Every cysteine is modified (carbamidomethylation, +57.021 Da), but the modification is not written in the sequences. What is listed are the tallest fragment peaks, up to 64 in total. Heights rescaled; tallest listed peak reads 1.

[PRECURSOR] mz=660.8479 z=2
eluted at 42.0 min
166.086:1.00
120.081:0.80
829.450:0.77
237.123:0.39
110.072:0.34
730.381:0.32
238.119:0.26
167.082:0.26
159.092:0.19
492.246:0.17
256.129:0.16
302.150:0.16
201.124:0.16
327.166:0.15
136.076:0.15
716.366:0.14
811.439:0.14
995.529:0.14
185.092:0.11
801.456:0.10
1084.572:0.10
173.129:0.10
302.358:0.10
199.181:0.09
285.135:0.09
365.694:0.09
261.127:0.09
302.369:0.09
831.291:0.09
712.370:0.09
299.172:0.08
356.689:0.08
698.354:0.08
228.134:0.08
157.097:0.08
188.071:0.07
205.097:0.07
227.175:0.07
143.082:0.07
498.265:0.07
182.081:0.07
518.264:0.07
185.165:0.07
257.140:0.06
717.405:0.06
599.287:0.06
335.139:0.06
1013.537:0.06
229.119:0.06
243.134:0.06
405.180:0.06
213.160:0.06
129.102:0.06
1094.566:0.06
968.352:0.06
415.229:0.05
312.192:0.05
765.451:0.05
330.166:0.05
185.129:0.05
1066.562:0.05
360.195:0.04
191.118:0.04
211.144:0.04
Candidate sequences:
* IPTIGTM[Oxidation]VPSAAF, 99%
PTMs: oxidation on M7; Formula: C60H97N13O18S; Monoisotopic mass: 1319.6795 Da; Bonds covered: 7 of 12; Cleavage: one end was not made by the enzyme
Matched peaks: y1+ (166.09), y2+ (237.12), y5+ (492.25), b2+ (211.14), b3+ (312.19), b7+ (730.38), b8+ (829.45), b10+ (1013.54), b11+ (1084.57), b7-H2O+ (712.37), b8-CH4SO+ (765.45), b8-H2O+ (811.44), b10-H2O+ (995.53), b11-H2O+ (1066.56), a8+ (801.46), AA internal (143.08), PS-CO internal (157.10), PS-H2O internal (167.08), PS internal (185.09), PSA-H2O internal (238.12), PSA internal (256.13), PSAA internal (327.17), GTM[Oxidation]V internal (405.18), imm(F) (120.08)

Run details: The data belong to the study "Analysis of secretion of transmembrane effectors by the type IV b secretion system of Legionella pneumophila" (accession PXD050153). The sample was obtained from Legionella pneumophila. Digestion enzyme: trypsin. Peptides were fragmented with HCD and the spectra were recorded on Q Exactive.